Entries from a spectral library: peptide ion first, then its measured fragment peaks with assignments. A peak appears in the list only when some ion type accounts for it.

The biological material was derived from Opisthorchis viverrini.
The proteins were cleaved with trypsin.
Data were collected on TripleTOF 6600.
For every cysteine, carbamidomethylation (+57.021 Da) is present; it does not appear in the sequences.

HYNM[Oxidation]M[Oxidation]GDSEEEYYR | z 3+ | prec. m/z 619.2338
110.071	20	H immonium
259.097	25	internal EE
281.610	9	b4++
301.129	12	b2
338.185	27	y2
383.632	16	b6++
397.160	12	b3-H2O
432.634	20	b7-NH3++
475.660	16	b8-H2O++
484.665	44	b8++
488.225	16	y7++
501.238	64	y3
540.199	31	b9-H2O++
562.199	28	b4
597.902	31	prec-CH4SO+++
604.708	17	b10-H2O++
613.568	23	prec-NH3+++
613.703	25	b10++
630.289	68	y4
709.245	35	b5
742.320	16	y5-NH3
759.340	96	y5
766.268	11	b6
817.292	45	b7-CH4SO
870.388	43	y6-H2O
881.293	47	b7
888.379	78	y6
950.351	21	b8-H2O
951.322	12	b8-NH3
957.404	21	y7-H2O
975.406	100	y7
1080.349	15	b9-NH3
1090.436	20	y8
1097.345	35	b9
1147.485	27	y9
1294.482	27	y10
Conf.: very strong, 99%